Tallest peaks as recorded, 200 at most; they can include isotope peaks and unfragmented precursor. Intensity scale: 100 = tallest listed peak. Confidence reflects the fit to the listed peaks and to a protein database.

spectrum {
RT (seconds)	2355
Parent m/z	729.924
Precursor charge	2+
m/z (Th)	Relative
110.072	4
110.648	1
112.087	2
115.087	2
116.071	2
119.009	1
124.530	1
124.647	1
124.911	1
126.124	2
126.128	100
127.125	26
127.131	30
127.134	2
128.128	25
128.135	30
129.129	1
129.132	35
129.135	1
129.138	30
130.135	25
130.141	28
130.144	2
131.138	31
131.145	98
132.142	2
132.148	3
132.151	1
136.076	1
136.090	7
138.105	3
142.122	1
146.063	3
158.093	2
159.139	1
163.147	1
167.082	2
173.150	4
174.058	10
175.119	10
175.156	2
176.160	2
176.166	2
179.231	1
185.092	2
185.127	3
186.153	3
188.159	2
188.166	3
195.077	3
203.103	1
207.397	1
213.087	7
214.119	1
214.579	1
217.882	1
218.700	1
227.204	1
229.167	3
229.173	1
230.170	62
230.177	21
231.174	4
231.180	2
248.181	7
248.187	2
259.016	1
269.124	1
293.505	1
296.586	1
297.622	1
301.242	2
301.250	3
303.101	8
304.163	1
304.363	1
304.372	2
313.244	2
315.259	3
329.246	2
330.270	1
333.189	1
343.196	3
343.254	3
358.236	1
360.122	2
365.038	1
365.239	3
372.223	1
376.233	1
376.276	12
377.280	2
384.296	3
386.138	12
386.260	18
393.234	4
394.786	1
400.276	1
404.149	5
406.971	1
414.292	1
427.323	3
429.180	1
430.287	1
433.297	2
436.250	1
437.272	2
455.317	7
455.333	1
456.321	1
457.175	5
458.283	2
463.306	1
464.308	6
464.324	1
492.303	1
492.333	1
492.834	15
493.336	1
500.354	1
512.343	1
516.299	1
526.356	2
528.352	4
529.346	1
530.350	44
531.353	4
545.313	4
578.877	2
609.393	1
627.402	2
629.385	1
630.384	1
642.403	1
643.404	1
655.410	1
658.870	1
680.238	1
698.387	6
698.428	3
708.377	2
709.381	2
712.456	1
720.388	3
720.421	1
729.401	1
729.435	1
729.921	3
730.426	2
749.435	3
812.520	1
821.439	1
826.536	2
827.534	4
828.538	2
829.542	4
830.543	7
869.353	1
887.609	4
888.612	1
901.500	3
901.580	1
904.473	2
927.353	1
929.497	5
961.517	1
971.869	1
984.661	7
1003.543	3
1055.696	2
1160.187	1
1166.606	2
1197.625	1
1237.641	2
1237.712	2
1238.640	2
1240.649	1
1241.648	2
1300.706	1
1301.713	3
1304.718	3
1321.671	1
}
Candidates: {"[+42.0106]-METAPK[+229.1629]PGK[+229.1629]": 0.99}
Elemental formula: C59[13C]8H113N13[15N]2O18S
Calculated monoisotopic mass: 1457.8318 Da
Share of listed intensity explained: 69%
Species: Homo sapiens
Precursor neutral mass: 1457.833 Da
Order not fixed by the main ion series: none
Ions assigned: 126.124 [reporter ion]; 126.128 [reporter ion]; 127.125 [reporter ion]; 127.131 [reporter ion]; 127.134 [reporter ion]; 128.128 [reporter ion]; 128.135 [reporter ion]; 129.129 [reporter ion]; 129.132 [reporter ion]; 129.135 [reporter ion]; 129.138 [reporter ion]; 130.135 [reporter ion]; 130.141 [reporter ion]; 130.144 [reporter ion]; 131.138 [reporter ion]; 131.145 [reporter ion]; 132.142 [reporter ion+i]; 132.148 [reporter ion+i]; 146.063 [a1]; 174.058 [b1]; 230.170 [whole tag]; 231.174 [whole tag+i]; 303.101 [b2]; 376.276 [y1]; 377.280 [y1+i]; 386.138 [b3-H2O]; 404.149 [b3]; 433.297 [y2]; 457.175 [b4-H2O]; 492.834 [y5^2]; 493.336 [y5^2+i]; 512.343 [y3-H2O]; 526.356 [APK[+229.1629] internal]; 528.352 [y6^2]; 530.350 [y3]; 531.353 [y3+i]; 578.877 [y7^2]; 609.393 [PK[+229.1629]PG internal]; 627.402 [TAPK[+229.1629] internal]; 729.921 [precursor^2]; 730.426 [precursor^2+i]; 887.609 [y4]; 888.612 [y4+i]; 901.500 [a6]; 929.497 [b6]; 984.661 [y5]; 1055.696 [y6]

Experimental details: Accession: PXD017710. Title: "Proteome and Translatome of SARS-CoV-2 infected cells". The sample was obtained from Homo sapiens. Recorded for this sample: run type: fraction series; material: cells; fraction: 4. Digestion was done with trypsin. Fragment spectra were generated by HCD and measured on Q Exactive HF.